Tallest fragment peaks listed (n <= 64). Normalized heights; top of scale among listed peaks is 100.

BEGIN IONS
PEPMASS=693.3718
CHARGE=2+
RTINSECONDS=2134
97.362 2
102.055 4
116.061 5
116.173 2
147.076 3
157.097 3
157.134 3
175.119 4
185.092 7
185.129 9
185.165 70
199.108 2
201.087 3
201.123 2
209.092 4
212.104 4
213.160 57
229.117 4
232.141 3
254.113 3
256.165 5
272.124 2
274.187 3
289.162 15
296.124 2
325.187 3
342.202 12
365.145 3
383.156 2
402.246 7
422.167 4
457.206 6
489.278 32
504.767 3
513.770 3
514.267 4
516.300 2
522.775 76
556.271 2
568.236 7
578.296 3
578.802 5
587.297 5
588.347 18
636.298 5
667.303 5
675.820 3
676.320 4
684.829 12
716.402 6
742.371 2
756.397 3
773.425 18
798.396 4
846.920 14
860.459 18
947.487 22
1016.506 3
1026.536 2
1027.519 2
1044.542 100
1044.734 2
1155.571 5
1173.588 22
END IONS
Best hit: LVEPSSGQVSLGGR
Match confidence: secure, 99%
Not ruled out: -
Chemical formula: C58H100N18O21
Error: -1.4 ppm
Bond coverage: 12 of 13
Precursor neutral mass: 1384.729 Da
Order not fixed by the main ion series: L1-V2
Ion assignments: {"1044.542": "y11", "522.775": "y11 2+", "185.165": "a2", "213.160": "b2", "489.278": "y5", "947.487": "y10", "1173.588": "y12", "588.347": "y6", "773.425": "y8", "860.459": "y9", "289.162": "y3", "342.202": "b3", "402.246": "y4", "185.092": "internal PS", "457.206": "internal PSSGQ", "716.402": "y7", "587.297": "y12 2+", "1155.571": "y12-H2O", "514.267": "y11-NH3 2+", "798.396": "b8", "102.055": "immonium E", "229.117": "internal VE", "175.119": "y1", "157.097": "internal PS-CO", "232.141": "y2", "513.770": "y11-H2O 2+", "578.296": "y12-H2O 2+", "756.397": "y8-NH3", "254.113": "internal PSS-H2O", "1027.519": "y11-NH3", "1026.536": "y11-H2O", "272.124": "internal PSS", "556.271": "internal PSSGQV", "201.123": "internal SL"}

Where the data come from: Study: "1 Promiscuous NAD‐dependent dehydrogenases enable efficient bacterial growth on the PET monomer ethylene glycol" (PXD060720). Species of origin: Paracoccus denitrificans SD1. The study asks which enzymes let Paracoccus denitrificans grow on the PET monomer ethylene glycol. Label-free whole-cell proteomics compared cells grown on ethylene glycol with cells grown on glyoxylate, and also profiled laboratory-evolved strains grown on ethylene glycol. The digest was prepared with trypsin. Instrument: Orbitrap Exploris 480; fragmentation: HCD.